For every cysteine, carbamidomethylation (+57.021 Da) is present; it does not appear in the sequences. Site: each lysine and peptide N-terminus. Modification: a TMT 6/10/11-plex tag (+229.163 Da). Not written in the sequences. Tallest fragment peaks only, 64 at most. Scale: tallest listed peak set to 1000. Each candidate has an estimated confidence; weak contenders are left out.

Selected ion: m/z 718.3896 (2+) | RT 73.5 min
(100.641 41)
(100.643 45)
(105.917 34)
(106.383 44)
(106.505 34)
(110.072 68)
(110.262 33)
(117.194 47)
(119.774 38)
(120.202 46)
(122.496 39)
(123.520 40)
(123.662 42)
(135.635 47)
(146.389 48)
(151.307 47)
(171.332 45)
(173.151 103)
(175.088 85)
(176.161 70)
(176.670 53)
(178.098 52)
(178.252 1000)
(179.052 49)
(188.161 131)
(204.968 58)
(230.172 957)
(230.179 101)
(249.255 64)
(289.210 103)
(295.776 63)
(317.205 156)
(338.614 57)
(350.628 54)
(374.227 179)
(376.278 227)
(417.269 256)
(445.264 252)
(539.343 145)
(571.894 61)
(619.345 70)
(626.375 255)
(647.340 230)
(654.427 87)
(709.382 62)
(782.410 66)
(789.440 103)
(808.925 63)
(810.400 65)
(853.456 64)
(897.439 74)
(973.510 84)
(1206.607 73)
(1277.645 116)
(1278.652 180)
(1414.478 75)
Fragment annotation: 376.278: y1; 539.343: y2; 626.375: y3; 789.440: y4; 317.205: b1; 374.227: b2; 445.264: b3; 647.340: b4; 810.400: b5; 897.439: b6; 973.510: y5-H2O; 289.210: a1; 417.269: a3; 619.345: a4; 782.410: a5; 709.382: precursor-H2O(2+); 230.172: intact tag
Proposed peptide: SGAW(ox)YSYK
Match probability: 90%
Elemental formula: C62[13C]8H100N12[15N]2O18
Calculated monoisotopic mass: 1434.7549 Da
Mass error: +6.8 ppm
Bonds covered: 7 of 7
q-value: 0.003
Source protein: Protein RecA (recA, B8G068)
Taxon: Desulfitobacterium hafniense
Neutral mass: 1434.765 Da
Stretches of unproven order: none

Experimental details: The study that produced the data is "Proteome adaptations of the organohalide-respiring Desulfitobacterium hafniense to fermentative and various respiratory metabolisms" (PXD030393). Organism(s): Desulfitobacterium hafniense DCB-2. Recorded for this sample: strain: DCB-2; material: cells; extract: OFF-Gel peptide fraction; fraction: 12. The proteins had been digested by trypsin. Acquisition details: instrument Orbitrap Fusion Lumos, fragmentation HCD.